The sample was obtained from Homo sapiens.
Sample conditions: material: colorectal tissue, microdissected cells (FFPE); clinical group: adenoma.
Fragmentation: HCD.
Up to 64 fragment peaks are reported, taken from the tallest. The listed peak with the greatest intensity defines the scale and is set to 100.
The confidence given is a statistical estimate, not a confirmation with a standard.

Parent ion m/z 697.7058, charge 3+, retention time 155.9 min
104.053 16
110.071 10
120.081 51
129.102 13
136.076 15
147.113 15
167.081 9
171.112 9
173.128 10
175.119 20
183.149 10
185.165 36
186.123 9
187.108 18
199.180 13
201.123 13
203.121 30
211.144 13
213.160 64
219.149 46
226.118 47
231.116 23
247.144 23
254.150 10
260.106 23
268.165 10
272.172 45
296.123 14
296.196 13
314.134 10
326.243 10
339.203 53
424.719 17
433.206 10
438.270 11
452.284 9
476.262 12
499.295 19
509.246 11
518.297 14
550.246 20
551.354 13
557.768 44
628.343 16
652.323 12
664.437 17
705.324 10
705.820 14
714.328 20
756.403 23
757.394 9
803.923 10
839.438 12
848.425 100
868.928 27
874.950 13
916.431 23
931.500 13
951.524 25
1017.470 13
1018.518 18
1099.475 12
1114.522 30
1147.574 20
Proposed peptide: VLLPQLPSEPTC(cam)QENLPR, probability 0.99
Calculated monoisotopic mass: 2090.0830 Da; Source protein: Leucine-rich repeat-containing protein 1 (LRRC1, Q9BTT6); Residues: 414-431; Protein's organism: Homo sapiens; Precursor neutral mass: 2090.096 Da
Peak annotations:
175.12 → y1
185.17 → a2
213.16 → b2
272.17 → y2
296.12 → int(PSE-H2O)
314.13 → int(PSE)
326.24 → b3
339.20 → int(LPQ)
452.28 → int(LLPQ)
499.30 → y4
509.25 → y8(2+)
551.35 → b5
557.77 → y9(2+)
628.34 → y5
664.44 → b6
705.32 → y12-H2O(2+)
705.82 → y12-NH3(2+)
714.33 → y12(2+)
756.40 → y6
916.43 → y7
1017.47 → y8
1114.52 → y9